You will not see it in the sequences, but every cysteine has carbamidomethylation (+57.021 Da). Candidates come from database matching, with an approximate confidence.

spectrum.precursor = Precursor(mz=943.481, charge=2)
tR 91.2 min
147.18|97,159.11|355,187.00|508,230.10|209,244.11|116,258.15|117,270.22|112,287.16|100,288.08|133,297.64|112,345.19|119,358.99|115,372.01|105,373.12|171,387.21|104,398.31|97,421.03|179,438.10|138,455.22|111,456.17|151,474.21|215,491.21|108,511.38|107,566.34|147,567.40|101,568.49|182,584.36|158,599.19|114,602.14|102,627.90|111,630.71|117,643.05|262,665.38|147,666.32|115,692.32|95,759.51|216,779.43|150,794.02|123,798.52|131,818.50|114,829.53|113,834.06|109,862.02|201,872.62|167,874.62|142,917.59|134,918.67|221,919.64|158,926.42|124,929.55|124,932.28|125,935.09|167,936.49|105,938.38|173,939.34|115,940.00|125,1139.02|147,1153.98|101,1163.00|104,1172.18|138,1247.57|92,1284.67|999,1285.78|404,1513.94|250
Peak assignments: 1284.67 [y(10)], 187.00 [b(2)], 1285.78 [y(10) M+1], 643.05 [y(10)++], 1513.94 [y(12)], 759.51 [y(6)], 474.21 [b(5)], 373.12 [b(4)], 872.62 [y(7)], 584.36 [b(6)-H2O], 456.17 [b(5)-H2O], 345.19 [a(4)], 258.15 [y(2)-H2O], 244.11 [b(3)], 602.14 [b(6)], 147.18 [y(1)]
Interpretation: SVGETQPEWIEQLLEK [99%]
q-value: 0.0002
Observed mass: 1884.947 Da

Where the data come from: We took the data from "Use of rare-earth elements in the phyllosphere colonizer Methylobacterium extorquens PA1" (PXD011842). Source species: Methylorubrum extorquens PA1. The sample: strain: PA1; material: bacterial cells; setting: in planta (Arabidopsis thaliana phyllosphere). Proteins were digested with trypsin. These are HCD spectra acquired on Orbitrap Fusion. Fragment masses are of low resolution, good to about 0.5 m/z.